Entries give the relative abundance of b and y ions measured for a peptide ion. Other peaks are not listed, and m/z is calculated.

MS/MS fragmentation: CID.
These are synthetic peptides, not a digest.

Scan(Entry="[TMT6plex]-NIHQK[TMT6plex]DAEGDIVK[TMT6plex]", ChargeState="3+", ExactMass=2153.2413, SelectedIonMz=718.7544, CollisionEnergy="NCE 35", mz=np.array([344.213,376.276,457.297,475.344,540.340,588.428,594.356,597.853,633.372,697.893,703.455,722.415,726.404,760.477,780.953,783.917,840.459,849.483,889.519,906.025,960.556,1075.583,1079.673,1194.700]), rel_int=np.array([10,16,10,11,8,38,9,100,6,50,10,1,3,19,14,79,17,21,15,9,32,4,1,2]), assignment=["b1","y1","b2","y2","b5^2","y3","b3","b6^2","b7^2","b8^2","y4","b4","b9^2","y5","y10^2","b10^2","b11^2","y11^2","y6","y12^2","y7","y8","b5","b6"])

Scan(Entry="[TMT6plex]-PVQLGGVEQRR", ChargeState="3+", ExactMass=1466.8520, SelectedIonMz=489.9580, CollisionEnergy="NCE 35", mz=np.array([175.119,230.143,294.664,327.223,331.220,344.198,372.709,401.220,426.291,457.762,459.279,521.791,554.350,571.325,588.321,647.377,667.434,724.456,744.411,781.477,801.433,880.545,914.517,1009.588,1137.646]), rel_int=np.array([25,73,2,2,2,4,9,9,47,13,16,5,100,55,9,75,24,16,4,36,5,9,2,38,4]), assignment=["y1","y3^2","y4^2","b1","y2","y5^2","y6^2","y7^2","b2","y8^2","y3","y9^2","b3","y10^2","y4","b10^2","b4","b5","y6","b6","y7","b7","y8","b8","b9"])

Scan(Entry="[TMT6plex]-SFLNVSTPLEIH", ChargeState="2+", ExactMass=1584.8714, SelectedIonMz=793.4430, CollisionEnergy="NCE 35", mz=np.array([269.161,317.202,398.203,464.271,511.287,577.355,608.340,691.398,709.388,877.498,895.488,978.546,1009.531,1188.683,1317.725,1430.809]), rel_int=np.array([17,3,6,8,6,19,50,42,11,19,3,100,6,11,50,64]), assignment=["y2","b1","y3","b2","y4","b3","y5","b4","y6","b6","y8","b7","y9","b9","b10","b11"])

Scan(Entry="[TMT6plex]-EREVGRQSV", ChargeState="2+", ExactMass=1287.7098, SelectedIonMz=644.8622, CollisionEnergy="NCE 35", mz=np.array([333.177,359.213,465.759,478.777,489.278,515.314,542.807,546.299,586.323,644.357,645.368,743.425,774.410,800.446,930.512,956.547]), rel_int=np.array([3,20,71,66,4,30,34,16,100,3,3,3,18,4,11,4]), assignment=["y3","b1","y8^2","b6^2","y4","b2","b7^2","y5","b8^2","b3","y6","b4","y7","b5","y8","b6"])

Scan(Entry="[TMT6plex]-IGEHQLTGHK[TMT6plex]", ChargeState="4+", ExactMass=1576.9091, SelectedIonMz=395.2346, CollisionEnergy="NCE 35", mz=np.array([224.473,257.171,285.682,333.692,336.206,343.254,350.540,376.276,397.722,400.276,401.554,412.561,454.264,456.777,504.787,513.335,525.306,529.318,533.298,570.356,618.338,666.377,671.404,794.436]), rel_int=np.array([1,37,25,48,21,6,58,100,4,8,22,2,19,39,3,5,19,78,39,7,2,18,5,2]), assignment=["y4^3","y2^2","y3^2","b4^2","y4^2","b1","y7^3","y1","b5^2","b2","b9^3","y9^3","b6^2","y6^2","b7^2","y2","y7^2","b3","b8^2","y3","y9^2","b4","y4","b5"])

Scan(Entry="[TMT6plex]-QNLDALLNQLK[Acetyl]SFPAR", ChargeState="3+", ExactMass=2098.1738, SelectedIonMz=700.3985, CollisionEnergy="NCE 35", mz=np.array([246.156,343.209,358.229,374.211,430.753,472.272,490.277,494.782,551.804,577.309,585.356,608.346,664.888,747.415,757.920,761.943,771.420,805.459,814.462,860.499,871.483,878.993,884.504,927.520,963.038,988.557,997.588,1102.600,1111.631,1215.684,1239.689,1352.774]), rel_int=np.array([2,62,7,2,3,13,46,2,11,57,20,8,6,37,2,100,20,36,2,18,36,4,33,4,5,5,24,11,7,2,7,8]), assignment=["y2","y3","b1","y6^2","y7^2","b2","y4","y8^2","y9^2","y5","b3","y10^2","y11^2","y6","y13^2","b11^2","b5","b12^2","y14^2","y7","y15^2","b13^2","b6","b14^2","b15^2","y8","b7","y9","b8","y10","b9","b10"])

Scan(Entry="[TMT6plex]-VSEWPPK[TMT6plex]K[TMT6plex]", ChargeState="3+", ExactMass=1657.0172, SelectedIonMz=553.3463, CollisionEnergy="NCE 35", mz=np.array([188.642,329.239,367.270,376.276,415.797,416.271,464.323,545.313,557.363,621.884,641.882,665.400,731.393,733.534,828.445,830.586,927.639]), rel_int=np.array([2,11,1,9,7,9,100,23,7,6,10,47,26,5,1,10,13]), assignment=["y1^2","b1","y2^2","y1","y3^2","b2","y4^2","b3","y5^2","y6^2","b7^2","y7^2","b4","y2","b5","y3","y4"])

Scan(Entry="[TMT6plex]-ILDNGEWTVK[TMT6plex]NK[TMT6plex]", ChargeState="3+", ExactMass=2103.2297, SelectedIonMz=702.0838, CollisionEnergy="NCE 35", mz=np.array([343.254,376.276,424.292,456.338,473.826,490.319,524.350,571.365,617.390,681.911,685.408,710.422,742.430,767.443,807.966,824.957,847.577,864.988,871.472,881.499,946.645,1047.693,1057.552,1158.599,1233.772,1257.668]), rel_int=np.array([16,10,9,9,6,13,15,61,42,9,9,3,4,100,15,22,18,18,27,53,8,6,5,4,2,2]), assignment=["b1","y1","y3^2","b2","y4^2","y2","y5^2","b3","y6^2","y7^2","b4","y8^2","b5","y9^2","b10^2","y10^2","y3","b11^2","b6","y11^2","y4","y5","b7","b8","y6","b9"])

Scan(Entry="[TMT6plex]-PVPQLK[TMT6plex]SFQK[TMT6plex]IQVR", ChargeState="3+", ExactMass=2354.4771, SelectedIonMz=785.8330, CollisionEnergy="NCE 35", mz=np.array([402.246,426.291,515.330,561.376,574.361,604.892,617.877,651.403,678.426,742.456,764.487,796.506,853.048,872.588,917.077,921.084,965.604,977.626,1000.646,1015.138,1041.656,1091.190,1147.715,1234.747]), rel_int=np.array([2,12,3,4,1,4,2,2,2,5,12,3,4,3,1,6,100,7,2,7,11,14,2,5]), assignment=["y3","b2","y4","b6^2","y7^2","b7^2","y8^2","b4","b8^2","b9^2","b5","y9^2","y10^2","y5","y11^2","b10^2","y12^2","b11^2","y6","y13^2","b12^2","b13^2","y7","y8"])

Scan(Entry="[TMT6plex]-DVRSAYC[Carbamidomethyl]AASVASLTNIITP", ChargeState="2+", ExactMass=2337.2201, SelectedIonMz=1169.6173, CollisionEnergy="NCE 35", mz=np.array([345.197,600.367,655.822,658.377,687.399,705.356,740.874,758.436,784.390,840.932,891.456,921.499,948.478,997.522,1005.020,1061.562,1081.530,1112.086,1152.567,1223.604,1310.636,1409.704,1480.742,1567.774,1680.858,1781.905,1994.038]), rel_int=np.array([5,1,1,1,3,2,4,1,4,3,8,3,62,3,92,88,5,100,5,5,2,8,5,2,3,2,3]), assignment=["b1","b3","b10^2","y6","b4","b11^2","b12^2","b5","b13^2","b14^2","b15^2","b6","b16^2","y19^2","b17^2","b18^2","b7","b19^2","b8","b9","b10","b11","b12","b13","b14","b15","y19"])

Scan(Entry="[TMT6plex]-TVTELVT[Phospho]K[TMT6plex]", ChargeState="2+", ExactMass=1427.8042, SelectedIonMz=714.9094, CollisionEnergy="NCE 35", mz=np.array([331.218,376.276,430.286,500.270,531.334,549.804,557.290,656.358,660.377,769.442,773.461,872.529,999.532,1053.543,1098.601]), rel_int=np.array([6,73,11,2,5,1,14,100,20,4,7,10,4,4,2]), assignment=["b1","y1","b2","y6^2","b3","y7^2","y2","y3","b4","y4","b5","b6","y6","b7","y7"])

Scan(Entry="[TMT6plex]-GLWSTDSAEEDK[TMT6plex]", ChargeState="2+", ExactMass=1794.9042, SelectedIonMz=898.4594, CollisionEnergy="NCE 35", mz=np.array([376.276,491.303,620.345,673.387,749.388,755.367,774.435,820.425,889.462,907.457,976.494,1022.484,1047.531,1123.532,1176.573,1305.616,1420.643]), rel_int=np.array([97,22,29,36,15,1,15,29,100,84,11,23,9,40,23,19,66]), assignment=["y1","y2","y3","b4","y4","y11^2","b5","y5","b6","y6","b7","y7","b8","y8","b9","b10","b11"])

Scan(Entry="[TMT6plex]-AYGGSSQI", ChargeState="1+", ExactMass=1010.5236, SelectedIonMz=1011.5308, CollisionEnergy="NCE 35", mz=np.array([301.207,434.225,464.271,521.292,548.267,578.314,665.346,711.331,752.378,880.436]), rel_int=np.array([11,1,32,14,2,22,47,15,44,100]), assignment=["b1","y4","b2","b3","y6","b4","b5","y7","b6","b7"])